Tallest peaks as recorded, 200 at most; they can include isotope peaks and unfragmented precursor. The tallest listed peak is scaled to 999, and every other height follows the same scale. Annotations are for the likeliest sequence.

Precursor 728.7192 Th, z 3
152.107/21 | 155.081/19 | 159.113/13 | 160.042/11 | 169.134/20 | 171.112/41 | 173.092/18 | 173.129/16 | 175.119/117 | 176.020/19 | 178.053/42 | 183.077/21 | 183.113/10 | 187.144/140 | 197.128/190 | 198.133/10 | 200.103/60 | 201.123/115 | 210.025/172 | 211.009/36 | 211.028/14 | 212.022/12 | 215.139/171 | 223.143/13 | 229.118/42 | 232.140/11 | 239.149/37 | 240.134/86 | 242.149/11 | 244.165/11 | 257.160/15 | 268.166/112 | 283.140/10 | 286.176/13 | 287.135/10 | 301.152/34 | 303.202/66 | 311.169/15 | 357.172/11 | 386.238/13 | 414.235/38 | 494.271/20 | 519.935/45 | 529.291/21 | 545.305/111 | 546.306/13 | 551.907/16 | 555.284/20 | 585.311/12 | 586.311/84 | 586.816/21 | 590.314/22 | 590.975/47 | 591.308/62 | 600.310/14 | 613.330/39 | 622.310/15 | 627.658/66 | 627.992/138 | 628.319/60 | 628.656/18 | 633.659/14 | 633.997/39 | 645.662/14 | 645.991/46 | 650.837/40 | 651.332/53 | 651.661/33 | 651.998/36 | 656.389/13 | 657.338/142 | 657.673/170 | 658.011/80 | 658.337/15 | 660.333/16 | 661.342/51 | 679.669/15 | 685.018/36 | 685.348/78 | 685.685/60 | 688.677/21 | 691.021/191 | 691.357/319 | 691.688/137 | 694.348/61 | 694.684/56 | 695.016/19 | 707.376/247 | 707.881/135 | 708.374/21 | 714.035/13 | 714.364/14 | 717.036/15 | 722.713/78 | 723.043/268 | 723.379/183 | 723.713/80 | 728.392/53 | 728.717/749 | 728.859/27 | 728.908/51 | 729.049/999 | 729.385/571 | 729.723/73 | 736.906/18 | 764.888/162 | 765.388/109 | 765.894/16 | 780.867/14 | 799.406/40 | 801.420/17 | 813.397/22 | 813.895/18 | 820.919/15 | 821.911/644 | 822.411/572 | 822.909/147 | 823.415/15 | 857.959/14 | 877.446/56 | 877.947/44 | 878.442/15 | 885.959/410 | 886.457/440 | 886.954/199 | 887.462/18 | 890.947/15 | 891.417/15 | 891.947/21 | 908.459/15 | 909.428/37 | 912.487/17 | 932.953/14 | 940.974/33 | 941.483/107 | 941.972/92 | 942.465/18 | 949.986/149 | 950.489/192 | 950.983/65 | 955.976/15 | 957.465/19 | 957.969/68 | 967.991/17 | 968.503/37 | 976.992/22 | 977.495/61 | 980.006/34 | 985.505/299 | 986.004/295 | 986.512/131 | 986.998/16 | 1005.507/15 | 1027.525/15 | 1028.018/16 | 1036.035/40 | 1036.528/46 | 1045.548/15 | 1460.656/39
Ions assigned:
- 175.119: y1
- 545.305: y4
- 660.333: y5
- 529.291: y8²⁺
- 586.311: y9²⁺
- 650.837: y10²⁺
- 707.376: y11²⁺
- 764.888: y12²⁺
- 821.911: y13²⁺
- 885.959: y14²⁺
- 949.986: y15²⁺
- 633.659: y15³⁺
- 985.505: y16²⁺
- 657.338: y16³⁺
- 1036.035: y17²⁺
- 691.021: y17³⁺
- 215.139: b2
- 286.176: b3
- 414.235: b4
- 628.319: b11²⁺
- 1005.507: b17²⁺
- 287.135: y2-NH3
- 799.406: y6-NH3
- 912.487: y7-NH3
- 813.397: y13-NH3²⁺
- 877.446: y14-NH3²⁺
- 940.974: y15-H2O²⁺
- 941.483: y15-NH3²⁺
- 976.992: y16-NH3²⁺
- 1027.525: y17-NH3²⁺
- 197.128: b2-H2O
- 268.166: b3-H2O
- 555.284: b10-H2O²⁺
- 187.144: a2
- 386.238: a4
- 722.713: precursor-H2O³⁺
- 723.043: precursor-NH3³⁺
- 728.717: precursor³⁺
- 155.081: TA-H2O internal
- 173.092: TA internal
- 200.103: AQ internal
- 201.123: DL-CO internal
- 229.118: DL internal
- 242.149: QL internal
- 257.160: QK internal
- 283.140: TAQ-H2O internal
- 301.152: TAQ internal
- 198.133: b2-H2O iso1
- 546.306: y4 iso1
- 586.816: y9²⁺ iso1
- 651.332: y10²⁺ iso1
- 657.673: y16³⁺ iso1
- 658.011: y16³⁺ iso2
- 691.357: y17³⁺ iso1
- 691.688: y17³⁺ iso2
- 707.881: y11²⁺ iso1
- 723.379: precursor-NH3³⁺ iso1
- 723.713: precursor-NH3³⁺ iso2
- 729.049: precursor³⁺ iso1
- 729.385: precursor³⁺ iso2
- 729.723: precursor³⁺ iso3
- 765.388: y12²⁺ iso1
- 765.894: y12²⁺ iso2
- 813.895: y13-NH3²⁺ iso1
- 822.411: y13²⁺ iso1
- 822.909: y13²⁺ iso2
- 823.415: y13²⁺ iso3
- 877.947: y14-NH3²⁺ iso1
- 878.442: y14-NH3²⁺ iso2
- 886.457: y14²⁺ iso1
- 886.954: y14²⁺ iso2
- 887.462: y14²⁺ iso3
- 950.489: y15²⁺ iso1
- 950.983: y15²⁺ iso2
- 986.004: y16²⁺ iso1
- 986.512: y16²⁺ iso2
- 1028.018: y17-NH3²⁺ iso1
- 1036.528: y17²⁺ iso1
Proposed sequence: LTAQKNDLENQLRDIQER
P(correct): 99%
Elemental formula: C90H154N30O33; Calculated mass: 2183.1295 Da; Bond coverage: 14 of 17; Neutral mass: 2183.136 Da

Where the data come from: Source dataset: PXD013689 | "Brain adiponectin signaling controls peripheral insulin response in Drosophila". This sample is of Drosophila melanogaster origin. Sample details: material: whole larvae lysate; extract: anti-Myc immunoprecipitation. Digestion protease: trypsin. Mass spectrometer: Q Exactive.